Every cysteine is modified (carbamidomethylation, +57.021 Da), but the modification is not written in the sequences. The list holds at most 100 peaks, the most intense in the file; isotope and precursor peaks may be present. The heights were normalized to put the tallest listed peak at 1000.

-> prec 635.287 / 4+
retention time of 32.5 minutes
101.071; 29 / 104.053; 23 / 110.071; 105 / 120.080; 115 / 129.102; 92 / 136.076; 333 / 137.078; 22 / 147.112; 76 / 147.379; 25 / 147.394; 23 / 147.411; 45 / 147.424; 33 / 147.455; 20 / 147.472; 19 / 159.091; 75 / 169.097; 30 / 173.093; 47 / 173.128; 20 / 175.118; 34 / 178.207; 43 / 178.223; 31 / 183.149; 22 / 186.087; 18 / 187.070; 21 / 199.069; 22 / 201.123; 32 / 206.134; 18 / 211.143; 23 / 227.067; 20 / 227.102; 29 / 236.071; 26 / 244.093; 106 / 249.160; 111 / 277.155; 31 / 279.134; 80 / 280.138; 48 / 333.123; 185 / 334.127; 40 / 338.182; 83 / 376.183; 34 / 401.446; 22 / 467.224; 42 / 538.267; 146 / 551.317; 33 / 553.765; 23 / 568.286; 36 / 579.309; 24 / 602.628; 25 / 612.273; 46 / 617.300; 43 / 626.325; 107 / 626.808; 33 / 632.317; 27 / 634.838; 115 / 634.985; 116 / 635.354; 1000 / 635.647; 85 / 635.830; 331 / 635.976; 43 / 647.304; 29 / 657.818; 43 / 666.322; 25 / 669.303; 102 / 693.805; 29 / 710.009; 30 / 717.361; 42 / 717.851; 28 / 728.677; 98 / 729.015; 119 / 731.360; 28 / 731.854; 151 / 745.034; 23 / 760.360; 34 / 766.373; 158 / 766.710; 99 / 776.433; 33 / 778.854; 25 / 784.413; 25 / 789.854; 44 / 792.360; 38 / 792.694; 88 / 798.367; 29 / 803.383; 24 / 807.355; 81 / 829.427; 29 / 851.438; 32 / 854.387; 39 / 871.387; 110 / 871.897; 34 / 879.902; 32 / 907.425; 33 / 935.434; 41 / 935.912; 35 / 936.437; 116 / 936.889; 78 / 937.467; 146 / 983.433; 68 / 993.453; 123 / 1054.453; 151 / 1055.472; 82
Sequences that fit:
1) YPAVHVYMDGDHVAGEQMAEYR (90%)
Mods: none
Cleavages seen: 10 of 21
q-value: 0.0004
Measured neutral mass: 2537.119 Da
Matched peaks:
imm Q	101.07
imm M	104.05
imm H	110.07
imm Y	136.08
imm Y iso1	137.08
y1	175.12
y2	338.18
y3	467.22
y4	538.27
b5	568.29
y5	669.30
y21+++	792.36
y21+++ iso1	792.69
b16++	871.39
b16++ iso1	871.90
b17++	935.43
y8	983.43
y9	1054.45
y9 iso1	1055.47

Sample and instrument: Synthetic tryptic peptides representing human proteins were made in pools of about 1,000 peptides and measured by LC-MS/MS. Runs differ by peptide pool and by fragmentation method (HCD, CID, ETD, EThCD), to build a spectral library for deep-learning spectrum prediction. Experimental condition: run type: standard; material: synthetic tryptic peptide pool. MS/MS on Orbitrap Fusion ETD, fragmentation by HCD. The sample consists of synthetic peptides.